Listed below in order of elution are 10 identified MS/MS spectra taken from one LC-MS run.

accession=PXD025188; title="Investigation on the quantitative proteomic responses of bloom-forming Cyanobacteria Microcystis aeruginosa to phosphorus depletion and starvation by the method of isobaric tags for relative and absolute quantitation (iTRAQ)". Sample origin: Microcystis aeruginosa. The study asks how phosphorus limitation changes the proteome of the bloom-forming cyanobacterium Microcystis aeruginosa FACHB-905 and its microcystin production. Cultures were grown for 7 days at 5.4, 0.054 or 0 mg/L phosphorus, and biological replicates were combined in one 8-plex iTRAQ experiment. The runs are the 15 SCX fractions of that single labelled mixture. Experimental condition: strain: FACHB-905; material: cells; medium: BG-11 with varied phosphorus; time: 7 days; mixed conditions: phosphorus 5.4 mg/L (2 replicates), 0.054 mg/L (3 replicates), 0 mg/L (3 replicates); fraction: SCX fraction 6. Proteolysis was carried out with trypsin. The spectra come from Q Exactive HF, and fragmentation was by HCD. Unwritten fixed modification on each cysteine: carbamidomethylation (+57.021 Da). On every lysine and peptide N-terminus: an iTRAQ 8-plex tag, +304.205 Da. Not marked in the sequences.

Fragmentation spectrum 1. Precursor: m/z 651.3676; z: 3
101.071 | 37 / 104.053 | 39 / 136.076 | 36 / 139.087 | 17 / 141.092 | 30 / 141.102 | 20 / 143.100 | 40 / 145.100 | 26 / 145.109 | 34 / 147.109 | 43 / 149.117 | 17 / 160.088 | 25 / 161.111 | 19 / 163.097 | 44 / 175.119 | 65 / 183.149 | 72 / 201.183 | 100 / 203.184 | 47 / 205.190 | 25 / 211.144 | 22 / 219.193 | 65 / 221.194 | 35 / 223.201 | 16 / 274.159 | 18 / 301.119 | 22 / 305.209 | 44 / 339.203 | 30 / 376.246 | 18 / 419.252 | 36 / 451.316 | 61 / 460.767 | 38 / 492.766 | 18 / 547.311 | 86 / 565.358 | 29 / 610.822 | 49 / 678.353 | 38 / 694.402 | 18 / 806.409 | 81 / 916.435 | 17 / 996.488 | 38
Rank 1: NQMQPIQLENK via the M+1 peak - 98%
Modifications: only the fixed ones
Bond coverage: 7 of 10
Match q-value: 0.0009
Measured neutral mass: 1951.081 Da (M+1 peak)
What each peak is: b2+ at 547.31, b4+ at 806.41, y1+ at 451.32, tag ion at 305.21, immonium M at 104.05, b3+ at 678.35, immonium Q at 101.07, b1+ at 419.25, internal QPI at 339.20, y2+ at 565.36, y3+ at 694.40

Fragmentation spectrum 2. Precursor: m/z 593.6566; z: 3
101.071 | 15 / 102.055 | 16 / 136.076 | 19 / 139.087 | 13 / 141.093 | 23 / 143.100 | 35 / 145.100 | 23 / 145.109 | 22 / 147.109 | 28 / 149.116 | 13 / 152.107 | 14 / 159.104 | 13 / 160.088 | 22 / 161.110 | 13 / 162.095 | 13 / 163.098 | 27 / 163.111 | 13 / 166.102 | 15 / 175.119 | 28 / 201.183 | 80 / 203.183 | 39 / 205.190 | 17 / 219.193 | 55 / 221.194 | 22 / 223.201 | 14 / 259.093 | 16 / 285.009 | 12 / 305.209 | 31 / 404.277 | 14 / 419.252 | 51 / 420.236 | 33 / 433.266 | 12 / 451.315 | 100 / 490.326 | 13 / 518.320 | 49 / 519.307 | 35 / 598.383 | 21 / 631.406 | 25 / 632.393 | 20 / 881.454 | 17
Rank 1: NVLM(ox)TDEGFK via the M+1 peak - 98%
Modifications: oxidation on M4
Bond coverage: 5 of 9
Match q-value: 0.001
Measured neutral mass: 1777.948 Da (M+1 peak)
What each peak is: y1+ at 451.32, b1+ at 419.25, b2+ at 518.32, tag ion at 305.21, b3+ at 631.41, y2+ at 598.38, y5-H2O+ at 881.45, immonium E at 102.06, a2+ at 490.33

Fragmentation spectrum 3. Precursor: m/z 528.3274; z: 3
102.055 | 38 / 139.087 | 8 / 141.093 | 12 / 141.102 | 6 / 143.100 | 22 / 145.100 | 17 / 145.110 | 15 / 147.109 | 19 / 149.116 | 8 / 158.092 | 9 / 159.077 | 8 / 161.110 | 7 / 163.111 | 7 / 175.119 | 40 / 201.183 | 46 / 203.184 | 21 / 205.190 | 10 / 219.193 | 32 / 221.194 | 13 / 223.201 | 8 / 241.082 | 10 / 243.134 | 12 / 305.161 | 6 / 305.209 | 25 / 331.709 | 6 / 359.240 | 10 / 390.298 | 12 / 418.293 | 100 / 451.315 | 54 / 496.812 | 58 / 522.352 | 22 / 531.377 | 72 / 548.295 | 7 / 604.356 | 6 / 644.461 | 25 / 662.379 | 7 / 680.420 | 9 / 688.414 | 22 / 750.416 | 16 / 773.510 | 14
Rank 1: LILEEGTAK via the M+1 peak - 99%
Modifications: only the fixed ones
Bond coverage: 7 of 8
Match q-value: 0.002
Measured neutral mass: 1581.960 Da (M+1 peak)
What each peak is: b1+ at 418.29, b2+ at 531.38, y1+ at 451.32, immonium E at 102.06, b3+ at 644.46, tag ion at 305.21, y2+ at 522.35, b4+ at 773.51, a1+ at 390.30, y4+ at 680.42, y4-H2O++ at 331.71

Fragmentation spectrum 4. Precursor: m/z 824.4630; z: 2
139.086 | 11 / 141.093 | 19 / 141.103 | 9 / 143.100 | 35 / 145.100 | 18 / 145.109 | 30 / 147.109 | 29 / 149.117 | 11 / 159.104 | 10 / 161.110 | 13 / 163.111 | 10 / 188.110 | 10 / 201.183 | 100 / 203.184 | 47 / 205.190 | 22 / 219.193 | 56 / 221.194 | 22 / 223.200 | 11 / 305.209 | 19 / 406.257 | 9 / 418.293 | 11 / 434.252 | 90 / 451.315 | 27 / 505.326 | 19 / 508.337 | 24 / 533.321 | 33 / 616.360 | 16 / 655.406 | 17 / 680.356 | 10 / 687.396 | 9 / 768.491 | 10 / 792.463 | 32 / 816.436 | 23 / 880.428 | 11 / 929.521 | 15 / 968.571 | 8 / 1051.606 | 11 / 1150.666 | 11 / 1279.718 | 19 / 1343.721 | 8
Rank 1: EVM(ox)AELFGK - 99%
Modifications: oxidation on M3
Bond coverage: 7 of 8
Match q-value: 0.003
Measured neutral mass: 1646.911 Da
Peptide ends: one end was not made by the enzyme
What each peak is: b1+ at 434.25, b2+ at 533.32, p-CH4SO++ at 792.46, y1+ at 451.32, y2+ at 508.34, b5-CH4SO+ at 816.44, a2+ at 505.33, tag ion at 305.21, y3+ at 655.41, b3-CH4SO+ at 616.36, b6-CH4SO+ at 929.52, y8-CH4SO+ at 1150.67, b5+ at 880.43, y7-CH4SO+ at 1051.61, y4+ at 768.49, b3+ at 680.36, a1+ at 406.26, b4-CH4SO+ at 687.40, y6+ at 968.57

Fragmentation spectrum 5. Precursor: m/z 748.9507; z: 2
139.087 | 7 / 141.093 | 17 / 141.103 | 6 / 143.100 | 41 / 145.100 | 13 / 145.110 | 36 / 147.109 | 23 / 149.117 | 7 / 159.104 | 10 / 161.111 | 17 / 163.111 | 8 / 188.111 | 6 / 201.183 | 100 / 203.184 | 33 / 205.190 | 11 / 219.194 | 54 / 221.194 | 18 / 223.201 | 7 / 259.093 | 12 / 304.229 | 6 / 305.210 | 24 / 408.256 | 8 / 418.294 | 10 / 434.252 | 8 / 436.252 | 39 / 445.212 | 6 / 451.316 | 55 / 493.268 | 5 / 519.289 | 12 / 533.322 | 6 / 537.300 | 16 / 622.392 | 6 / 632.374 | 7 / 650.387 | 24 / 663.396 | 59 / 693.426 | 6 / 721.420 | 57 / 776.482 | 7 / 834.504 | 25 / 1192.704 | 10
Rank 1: MTLAIPDK - 99%
Modifications: only the fixed ones
Bond coverage: 6 of 7
Measured neutral mass: 1495.887 Da
Peptide ends: one end was not made by the enzyme
What each peak is: y3+ at 663.40, b4+ at 721.42, y1+ at 451.32, b1+ at 436.25, b5+ at 834.50, tag ion at 305.21, b3+ at 650.39, b2+ at 537.30, b2-H2O+ at 519.29, a1+ at 408.26, b3-H2O+ at 632.37, y4+ at 776.48, a3+ at 622.39, a4+ at 693.43

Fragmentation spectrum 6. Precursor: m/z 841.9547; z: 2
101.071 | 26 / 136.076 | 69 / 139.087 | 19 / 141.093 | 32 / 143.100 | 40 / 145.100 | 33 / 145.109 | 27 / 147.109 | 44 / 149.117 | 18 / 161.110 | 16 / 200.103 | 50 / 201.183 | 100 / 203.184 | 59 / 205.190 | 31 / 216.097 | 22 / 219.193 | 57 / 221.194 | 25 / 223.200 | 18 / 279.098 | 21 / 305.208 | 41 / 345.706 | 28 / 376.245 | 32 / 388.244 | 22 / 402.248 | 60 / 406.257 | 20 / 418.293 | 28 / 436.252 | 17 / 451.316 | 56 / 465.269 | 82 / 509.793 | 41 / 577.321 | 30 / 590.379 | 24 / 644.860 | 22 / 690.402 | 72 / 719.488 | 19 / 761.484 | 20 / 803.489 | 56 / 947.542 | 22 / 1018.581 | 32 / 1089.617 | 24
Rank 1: ANSLISGAAQAVYN - 99%
Modifications: only the fixed ones
Bond coverage: 7 of 13
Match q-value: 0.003
Measured neutral mass: 1681.895 Da
Peptide ends: one end was not made by the enzyme
What each peak is: b4+ at 690.40, immonium Y at 136.08, b5+ at 803.49, internal GAA at 200.10, tag ion at 305.21, b1+ at 376.25, b8+ at 1018.58, b3+ at 577.32, immonium Q at 101.07, b9+ at 1089.62, internal SGA at 216.10, b7+ at 947.54, y2-NH3+ at 279.10

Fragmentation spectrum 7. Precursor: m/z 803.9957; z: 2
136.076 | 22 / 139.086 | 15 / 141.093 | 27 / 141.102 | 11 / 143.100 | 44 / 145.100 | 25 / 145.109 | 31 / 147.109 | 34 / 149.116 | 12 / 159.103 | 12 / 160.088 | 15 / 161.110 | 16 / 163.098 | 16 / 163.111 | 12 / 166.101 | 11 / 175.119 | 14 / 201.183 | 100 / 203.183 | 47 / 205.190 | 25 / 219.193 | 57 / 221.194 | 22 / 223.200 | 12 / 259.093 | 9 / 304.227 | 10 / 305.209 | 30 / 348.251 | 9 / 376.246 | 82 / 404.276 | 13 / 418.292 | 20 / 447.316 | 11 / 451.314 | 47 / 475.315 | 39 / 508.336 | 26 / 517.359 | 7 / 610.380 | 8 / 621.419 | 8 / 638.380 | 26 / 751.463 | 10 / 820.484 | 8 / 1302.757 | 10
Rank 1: AVYLSFLGK via the M+1 peak - 99%
Modifications: only the fixed ones
Bond coverage: 7 of 8
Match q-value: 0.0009
Measured neutral mass: 1605.977 Da (M+1 peak)
What each peak is: b1+ at 376.25, y1+ at 451.31, b2+ at 475.32, tag ion at 305.21, b3+ at 638.38, y2+ at 508.34, immonium Y at 136.08, a2+ at 447.32, b4+ at 751.46, a1+ at 348.25, b5-H2O+ at 820.48, y3+ at 621.42, a3+ at 610.38

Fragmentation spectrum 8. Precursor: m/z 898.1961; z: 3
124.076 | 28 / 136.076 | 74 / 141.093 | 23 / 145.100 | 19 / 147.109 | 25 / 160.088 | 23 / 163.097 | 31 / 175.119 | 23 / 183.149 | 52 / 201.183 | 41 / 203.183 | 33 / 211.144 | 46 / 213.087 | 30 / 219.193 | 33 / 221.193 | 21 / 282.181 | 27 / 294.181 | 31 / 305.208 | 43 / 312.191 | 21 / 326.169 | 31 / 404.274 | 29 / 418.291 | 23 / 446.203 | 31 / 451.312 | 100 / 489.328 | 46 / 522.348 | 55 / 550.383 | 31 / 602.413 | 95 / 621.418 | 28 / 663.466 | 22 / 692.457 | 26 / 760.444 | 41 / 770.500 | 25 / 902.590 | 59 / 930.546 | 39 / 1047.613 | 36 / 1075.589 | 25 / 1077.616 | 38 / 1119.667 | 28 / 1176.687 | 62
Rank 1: VNLEIGFVPLTACAPLAVAK via the M+1 peak - 99%
Modifications: only the fixed ones
Bond coverage: 10 of 19
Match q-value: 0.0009
Measured neutral mass: 2691.566 Da (M+1 peak)
What each peak is: y1+ at 451.31, b8+ at 1176.69, y6+ at 902.59, y2+ at 522.35, tag ion at 305.21, b4+ at 760.44, b6+ at 930.55, b7+ at 1077.62, internal LTAC at 446.20, internal PLT-H2O at 294.18, b1+ at 404.27, y3+ at 621.42, internal APL at 282.18, y4+ at 692.46, internal PLT at 312.19

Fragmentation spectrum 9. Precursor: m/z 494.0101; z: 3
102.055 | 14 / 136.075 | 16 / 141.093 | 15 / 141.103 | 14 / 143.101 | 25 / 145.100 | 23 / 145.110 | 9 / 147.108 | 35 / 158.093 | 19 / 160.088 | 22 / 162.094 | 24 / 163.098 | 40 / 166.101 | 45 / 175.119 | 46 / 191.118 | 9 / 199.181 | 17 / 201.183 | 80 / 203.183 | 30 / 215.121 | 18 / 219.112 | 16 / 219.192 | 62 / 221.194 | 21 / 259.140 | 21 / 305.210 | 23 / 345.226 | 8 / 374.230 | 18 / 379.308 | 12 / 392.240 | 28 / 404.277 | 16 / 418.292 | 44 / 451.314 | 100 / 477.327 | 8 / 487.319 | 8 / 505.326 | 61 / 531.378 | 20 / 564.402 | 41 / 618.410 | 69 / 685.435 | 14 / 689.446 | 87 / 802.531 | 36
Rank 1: SILALLLK via the M+1 peak - 99%
Modifications: only the fixed ones
Bond coverage: 7 of 7
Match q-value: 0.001
Measured neutral mass: 1479.008 Da (M+1 peak)
What each peak is: y1+ at 451.31, b4+ at 689.45, b3+ at 618.41, b2+ at 505.33, y2+ at 564.40, b5+ at 802.53, b1+ at 392.24, tag ion at 305.21, a2+ at 477.33, b2-H2O+ at 487.32

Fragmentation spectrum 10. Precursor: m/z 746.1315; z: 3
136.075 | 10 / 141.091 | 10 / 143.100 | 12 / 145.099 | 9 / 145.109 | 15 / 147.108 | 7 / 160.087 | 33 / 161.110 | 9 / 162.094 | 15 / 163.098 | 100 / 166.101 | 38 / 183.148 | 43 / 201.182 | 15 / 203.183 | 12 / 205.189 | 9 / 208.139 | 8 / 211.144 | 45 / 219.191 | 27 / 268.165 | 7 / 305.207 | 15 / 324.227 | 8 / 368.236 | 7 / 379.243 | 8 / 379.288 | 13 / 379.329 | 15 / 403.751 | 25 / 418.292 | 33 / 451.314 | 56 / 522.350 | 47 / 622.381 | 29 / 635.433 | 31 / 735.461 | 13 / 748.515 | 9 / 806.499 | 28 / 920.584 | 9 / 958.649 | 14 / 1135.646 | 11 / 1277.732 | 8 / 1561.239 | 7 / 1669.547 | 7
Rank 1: LGFIALTDAAPLIIAK via the M+1 peak - 99%
Modifications: only the fixed ones
Bond coverage: 10 of 15
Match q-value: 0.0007
Measured neutral mass: 2235.373 Da (M+1 peak)
What each peak is: y1+ at 451.31, y2+ at 522.35, b1+ at 418.29, y3+ at 635.43, b3+ at 622.38, b5+ at 806.50, tag ion at 305.21, y6+ at 958.65, b4+ at 735.46, b8+ at 1135.65, y4+ at 748.52, b10+ at 1277.73, internal PLI at 324.23